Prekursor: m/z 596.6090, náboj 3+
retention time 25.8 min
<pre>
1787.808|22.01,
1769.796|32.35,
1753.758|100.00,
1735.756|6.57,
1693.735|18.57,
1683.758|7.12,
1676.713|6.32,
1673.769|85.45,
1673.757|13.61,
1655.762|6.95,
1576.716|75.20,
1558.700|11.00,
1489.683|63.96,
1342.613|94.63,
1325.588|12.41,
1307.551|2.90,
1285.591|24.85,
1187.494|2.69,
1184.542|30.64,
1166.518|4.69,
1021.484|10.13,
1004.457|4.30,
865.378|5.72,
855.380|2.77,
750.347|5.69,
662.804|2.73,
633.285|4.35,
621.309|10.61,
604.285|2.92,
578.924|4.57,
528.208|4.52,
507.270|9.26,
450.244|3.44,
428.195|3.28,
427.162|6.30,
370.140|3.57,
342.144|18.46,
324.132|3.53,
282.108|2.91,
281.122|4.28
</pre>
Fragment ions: 281.122 = b3-H2O, 282.108 = b3-NH3, 428.195 = b4-H2O, 450.244 = y3, 507.270 = y4, 621.309 = y5, 662.804 = y11-H2O++, 750.347 = y6, 865.378 = y7, 1004.457 = y8-NH3, 1021.484 = y8, 1184.542 = y9, 1285.591 = y10, 1325.588 = y11-NH3, 1342.613 = y11, 1489.683 = y12, 1558.700 = y13-H2O, 1576.716 = y13, 1655.762 = y14-H2O, 1673.769 = y14, 1787.808 = precursor
Assignment: NPSFGTYRDENGFQR (99%)
PTMs: none | Elemental formula: C77H110N24O26 | Calculated monoisotopic mass: 1786.8023 Da | Share of listed intensity explained: 67% | Protein: TonB-dependent outer membrane receptor ChvT (chvT, A0A0H3CCA6) | Organism: Caulobacter vibrioides | Precursor neutral mass: 1786.805 Da

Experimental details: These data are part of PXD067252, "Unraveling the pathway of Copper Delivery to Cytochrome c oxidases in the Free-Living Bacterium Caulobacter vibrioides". This one is from Caulobacter vibrioides NA1000. Recorded for this sample: strain: NA1000; material: whole cells. Proteins were subjected to digestion with trypsin. Mass spectrometer used: timsTOF Pro.